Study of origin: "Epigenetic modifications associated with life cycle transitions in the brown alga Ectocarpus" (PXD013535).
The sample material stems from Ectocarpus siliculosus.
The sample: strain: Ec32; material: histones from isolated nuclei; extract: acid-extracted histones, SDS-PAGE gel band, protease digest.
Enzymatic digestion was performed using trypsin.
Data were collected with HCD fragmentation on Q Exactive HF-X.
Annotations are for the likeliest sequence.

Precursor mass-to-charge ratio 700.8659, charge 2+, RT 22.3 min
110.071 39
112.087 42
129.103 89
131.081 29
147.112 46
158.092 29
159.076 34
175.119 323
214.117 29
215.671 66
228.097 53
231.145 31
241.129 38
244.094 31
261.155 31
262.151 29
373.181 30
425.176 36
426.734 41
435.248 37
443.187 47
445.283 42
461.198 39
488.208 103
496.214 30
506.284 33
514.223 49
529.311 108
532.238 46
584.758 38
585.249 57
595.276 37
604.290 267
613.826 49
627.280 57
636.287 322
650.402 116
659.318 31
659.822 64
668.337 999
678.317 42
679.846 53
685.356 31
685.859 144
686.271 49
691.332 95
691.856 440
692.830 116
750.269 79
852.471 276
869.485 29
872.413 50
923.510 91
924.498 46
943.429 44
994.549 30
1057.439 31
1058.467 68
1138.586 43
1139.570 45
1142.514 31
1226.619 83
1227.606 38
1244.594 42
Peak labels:
precursor-H2O++ 691.856
y1+ 175.119
y8-NH3+ 852.471
y5+ 529.311
y9-NH3+ 923.510
b14+ 1226.619
b3-H2O+ 228.097
b10+ 872.413
b7-H2O+ 514.223
y13++ 613.826
b6-H2O+ 443.187
b7+ 532.238
b13+ 1139.570
y12-NH3+ 1138.586
immonium R-NH3 112.087
y8-NH3++ 426.734
b6+ 461.198
y8++ 435.248
y10++ 506.284
y10-NH3+ 994.549
y8+ 869.485
y1-NH3+ 158.092
y2+ 262.151
Leading candidate: SSAGSAAPSRPAVSR
Conf.: confident, 99%
PTMs: none; Molecular formula: C56H97N21O21; Calculated monoisotopic mass: 1399.7168 Da; Precursor mass error: +0.3 ppm; Bond coverage: 7 of 14; Protein: Uncharacterized protein (Esi_0048_0111, D7G2R0); Protein's organism: Ectocarpus siliculosus; Precursor neutral mass: 1399.717 Da